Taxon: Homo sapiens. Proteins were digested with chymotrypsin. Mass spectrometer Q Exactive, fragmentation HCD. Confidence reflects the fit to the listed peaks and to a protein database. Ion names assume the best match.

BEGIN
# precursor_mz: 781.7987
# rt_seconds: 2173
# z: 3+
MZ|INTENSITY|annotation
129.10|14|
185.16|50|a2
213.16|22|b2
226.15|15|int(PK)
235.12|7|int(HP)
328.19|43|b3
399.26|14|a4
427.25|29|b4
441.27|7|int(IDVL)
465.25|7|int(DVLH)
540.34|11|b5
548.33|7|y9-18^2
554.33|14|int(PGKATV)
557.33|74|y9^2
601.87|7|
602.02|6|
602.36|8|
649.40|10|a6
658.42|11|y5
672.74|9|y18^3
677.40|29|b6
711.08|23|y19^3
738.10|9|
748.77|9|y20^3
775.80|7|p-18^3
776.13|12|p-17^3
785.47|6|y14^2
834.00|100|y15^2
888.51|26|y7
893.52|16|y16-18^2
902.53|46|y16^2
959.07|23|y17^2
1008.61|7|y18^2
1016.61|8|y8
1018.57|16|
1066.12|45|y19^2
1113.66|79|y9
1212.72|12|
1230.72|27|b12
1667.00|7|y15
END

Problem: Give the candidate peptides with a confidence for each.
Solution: {"VIDVLHPGKATVPKTEIREKL": "99%"}